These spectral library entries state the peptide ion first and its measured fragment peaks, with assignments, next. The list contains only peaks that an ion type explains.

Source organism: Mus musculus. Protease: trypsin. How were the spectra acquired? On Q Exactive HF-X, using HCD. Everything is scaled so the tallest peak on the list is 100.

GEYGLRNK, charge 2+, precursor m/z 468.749
mz 84.045 intensity 7 immonium E-18
mz 84.081 intensity 18 immonium K-17
mz 86.097 intensity 23 immonium L/I
mz 87.056 intensity 3 immonium N
mz 102.055 intensity 9 immonium E
mz 129.102 intensity 25 y1-18
mz 130.086 intensity 11 y1-17
mz 136.076 intensity 100 immonium Y
mz 147.113 intensity 15 y1
mz 159.076 intensity 57 a2
mz 187.071 intensity 35 b2
mz 221.092 intensity 2 internal-YG
mz 261.156 intensity 6 y2
mz 294.184 intensity 5 y5^2+
mz 350.135 intensity 3 b3
mz 367.203 intensity 6 y6-17^2+
mz 375.716 intensity 56 y6^2+
mz 400.230 intensity 2 y3-17
mz 417.257 intensity 7 y3
mz 431.232 intensity 11 y7-18^2+
mz 440.236 intensity 5 y7^2+
mz 530.335 intensity 8 y4
mz 570.339 intensity 7 y5-17
mz 587.361 intensity 42 y5
mz 733.396 intensity 6 y6-17
mz 750.422 intensity 27 y6
Certainty: 0.99

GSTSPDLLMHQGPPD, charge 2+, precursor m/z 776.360
mz 110.072 intensity 61 immonium H
mz 145.061 intensity 17 b2
mz 213.087 intensity 29 y2-18
mz 228.097 intensity 31 b3-18
mz 231.097 intensity 44 y2
mz 315.130 intensity 55 b4-18
mz 326.171 intensity 24 internal-PDL
mz 328.150 intensity 82 y3
mz 650.289 intensity 42 y6
mz 707.353 intensity 24 internal-PDLLMH
mz 894.412 intensity 36 y8
mz 1007.502 intensity 16 y9
mz 1122.525 intensity 21 y10
mz 1219.572 intensity 100 y11
mz 1224.567 intensity 15 b12
Certainty: 0.99

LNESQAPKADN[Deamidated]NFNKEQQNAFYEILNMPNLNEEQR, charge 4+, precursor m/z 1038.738
mz 293.112 intensity 5 internal-YE
mz 303.178 intensity 4 y2
mz 311.138 intensity 2 internal-FY
mz 341.218 intensity 2 internal-ILN
mz 357.177 intensity 2 b3
mz 432.220 intensity 3 y3
mz 440.179 intensity 3 internal-FYE
mz 491.735 intensity 2 y8-17^2+
mz 500.246 intensity 18 y8^2+
mz 561.262 intensity 3 y4
mz 565.766 intensity 4 y9^2+
mz 572.263 intensity 2 b5
mz 625.292 intensity 2 b6-18
mz 626.280 intensity 3 b6-17
mz 643.303 intensity 6 b6
mz 675.304 intensity 9 y5
mz 748.348 intensity 4 b20^3+
mz 788.385 intensity 6 y6
mz 797.370 intensity 2 b21^3+
mz 885.412 intensity 2 y7-17
mz 894.745 intensity 4 b23^3+
mz 902.430 intensity 8 y7
mz 939.485 intensity 2 b9
mz 965.451 intensity 2 b17^2+
mz 982.462 intensity 6 y8-17
mz 999.485 intensity 100 y8
mz 1029.474 intensity 2 b18^2+
mz 1051.825 intensity 4 b27^3+
mz 1054.513 intensity 5 b10
mz 1086.509 intensity 3 b19^2+
mz 1122.027 intensity 9 b20^2+
mz 1130.525 intensity 14 y9
mz 1169.549 intensity 7 b11
mz 1187.053 intensity 4 b21-17^2+
mz 1195.561 intensity 12 b21^2+
mz 1227.546 intensity 7 y10-17
mz 1244.569 intensity 28 y10
mz 1268.573 intensity 2 b22-17^2+
mz 1277.087 intensity 4 b22^2+
mz 1283.590 intensity 2 b12
mz 1333.095 intensity 3 b23-17^2+
mz 1340.642 intensity 4 y11-17
mz 1341.611 intensity 23 b23^2+
mz 1357.655 intensity 8 y11
mz 1384.656 intensity 2 precursor^3+
mz 1389.651 intensity 3 b24-17^2+
mz 1398.150 intensity 7 b24^2+
mz 1454.696 intensity 3 b25^2+
mz 1511.716 intensity 3 b26^2+
Certainty: 0.85
Other candidates: LNESQAPKADNN[Deamidated]FNKEQQNAFYEILNMPNLNEEQR (0.10)